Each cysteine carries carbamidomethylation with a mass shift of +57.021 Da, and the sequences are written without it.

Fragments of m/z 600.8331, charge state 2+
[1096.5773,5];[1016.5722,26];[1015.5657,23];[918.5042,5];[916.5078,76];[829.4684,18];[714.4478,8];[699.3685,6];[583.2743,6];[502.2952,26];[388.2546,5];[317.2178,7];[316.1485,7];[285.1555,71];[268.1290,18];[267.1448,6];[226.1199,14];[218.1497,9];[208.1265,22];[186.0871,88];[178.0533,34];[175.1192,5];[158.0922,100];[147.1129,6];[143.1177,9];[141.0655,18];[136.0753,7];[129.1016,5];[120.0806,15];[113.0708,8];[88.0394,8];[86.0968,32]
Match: NAVSDIVNAVAK (99%)
Mods: none
Precursor mass error: +0.5 ppm
Cleavages seen: 9 of 11
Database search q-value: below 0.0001
Protein match: Uncharacterized protein (RAM_44095, A0A9R0P6Z7)
Location: 160-171
Protein's organism: Amycolatopsis mediterranei
Neutral mass: 1199.652 Da
Fragment ions:
[1096.5773,5] <n/a>;[1016.5722,26] <y10+i>;[1015.5657,23] <y10>;[918.5042,5] <n/a>;[916.5078,76] <y9>;[829.4684,18] <y8>;[714.4478,8] <y7>;[699.3685,6] <b7>;[583.2743,6] <b6-17>;[502.2952,26] <y5>;[388.2546,5] <y4>;[317.2178,7] <y3>;[316.1485,7] <internal SDI>;[285.1555,71] <b3>;[268.1290,18] <b3-17>;[267.1448,6] <b3-18>;[226.1199,14] <n/a>;[218.1497,9] <y2>;[208.1265,22] <n/a>;[186.0871,88] <b2>;[178.0533,34] <n/a>;[175.1192,5] <n/a>;[158.0922,100] <a2>;[147.1129,6] <y1>;[143.1177,9] <n/a>;[141.0655,18] <n/a>;[136.0753,7] <n/a>;[129.1016,5] <y1-18>;[120.0806,15] <n/a>;[113.0708,8] <n/a>;[88.0394,8] <immonium D>;[86.0968,32] <immonium L/I>

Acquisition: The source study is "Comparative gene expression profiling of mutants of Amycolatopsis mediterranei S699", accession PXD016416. The sample was prepared from Amycolatopsis mediterranei S699. Recorded for this sample: material: cells. Peptides were generated by digestion with trypsin. Instrument = Q Exactive.